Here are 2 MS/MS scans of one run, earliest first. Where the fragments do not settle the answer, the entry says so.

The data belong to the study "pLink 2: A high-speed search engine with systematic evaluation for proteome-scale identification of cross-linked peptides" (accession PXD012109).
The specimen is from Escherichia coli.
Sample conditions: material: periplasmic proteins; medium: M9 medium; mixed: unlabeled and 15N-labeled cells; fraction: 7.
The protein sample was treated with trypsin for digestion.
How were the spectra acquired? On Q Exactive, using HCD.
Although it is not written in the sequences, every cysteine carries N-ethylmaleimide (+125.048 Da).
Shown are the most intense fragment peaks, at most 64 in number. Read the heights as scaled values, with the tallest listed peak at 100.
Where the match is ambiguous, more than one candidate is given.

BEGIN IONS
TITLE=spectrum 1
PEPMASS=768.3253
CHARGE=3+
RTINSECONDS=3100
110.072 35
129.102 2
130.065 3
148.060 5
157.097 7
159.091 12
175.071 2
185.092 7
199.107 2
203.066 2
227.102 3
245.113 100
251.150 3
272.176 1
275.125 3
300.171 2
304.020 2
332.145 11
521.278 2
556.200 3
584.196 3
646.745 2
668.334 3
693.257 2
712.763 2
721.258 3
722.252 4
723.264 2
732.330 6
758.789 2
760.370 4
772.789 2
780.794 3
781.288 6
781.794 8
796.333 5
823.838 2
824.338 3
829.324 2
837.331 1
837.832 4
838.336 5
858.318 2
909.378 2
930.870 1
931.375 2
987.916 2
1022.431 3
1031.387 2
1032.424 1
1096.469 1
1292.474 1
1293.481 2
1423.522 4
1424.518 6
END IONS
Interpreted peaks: [(110.072, "imm. H"), (148.060, "y1"), (157.097, "int. SP-28"), (159.091, "imm. W"), (175.071, "a2"), (185.092, "int. SP"), (203.066, "b2"), (227.102, "y2-18"), (245.113, "y2"), (251.150, "int. HL"), (272.176, "int. LW-28"), (275.125, "int. HH"), (300.171, "int. LW"), (332.145, "y3"), (556.200, "a5"), (584.196, "b5"), (693.257, "a6"), (721.258, "b6"), (858.318, "b7")]
Call: SDEDHHHGDFNMHLWLSPE (good)
Bonds covered: 7 of 18; Protein match: High-affinity zinc uptake system protein ZnuA (znuA, P39172); Protein positions: 131-149

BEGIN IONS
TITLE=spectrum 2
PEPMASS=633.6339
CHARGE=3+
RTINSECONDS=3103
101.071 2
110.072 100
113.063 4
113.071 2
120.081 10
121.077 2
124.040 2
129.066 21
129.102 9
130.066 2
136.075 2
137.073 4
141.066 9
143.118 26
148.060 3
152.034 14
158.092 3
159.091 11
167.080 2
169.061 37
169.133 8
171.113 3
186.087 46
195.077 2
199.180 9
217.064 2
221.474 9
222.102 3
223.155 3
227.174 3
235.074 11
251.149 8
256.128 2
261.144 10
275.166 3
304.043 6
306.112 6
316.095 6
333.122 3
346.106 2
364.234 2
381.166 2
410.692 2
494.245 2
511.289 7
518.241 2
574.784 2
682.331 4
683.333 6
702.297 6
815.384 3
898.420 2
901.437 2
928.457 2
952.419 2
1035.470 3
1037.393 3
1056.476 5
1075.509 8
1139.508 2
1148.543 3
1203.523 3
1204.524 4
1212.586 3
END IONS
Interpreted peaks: [(101.071, "imm. Q"), (110.072, "imm. H"), (120.081, "imm. F"), (148.060, "y1"), (158.092, "a2"), (159.091, "imm. W"), (169.061, "b2-17"), (186.087, "b2"), (199.180, "int. LI-28"), (217.064, "int. M(ox)S-18"), (223.155, "int. HL-28"), (227.174, "int. LI"), (235.074, "int. M(ox)S"), (251.149, "int. HL"), (256.128, "int. SAP"), (261.144, "y2"), (306.112, "int. M(ox)SA"), (316.095, "b3-17"), (333.122, "b3"), (364.234, "int. HLI"), (381.166, "int. GWH"), (511.289, "y4"), (1075.509, "y9"), (1212.586, "y10")]
Call: GQM(ox)SAPVHSSFGWHLIE (fair)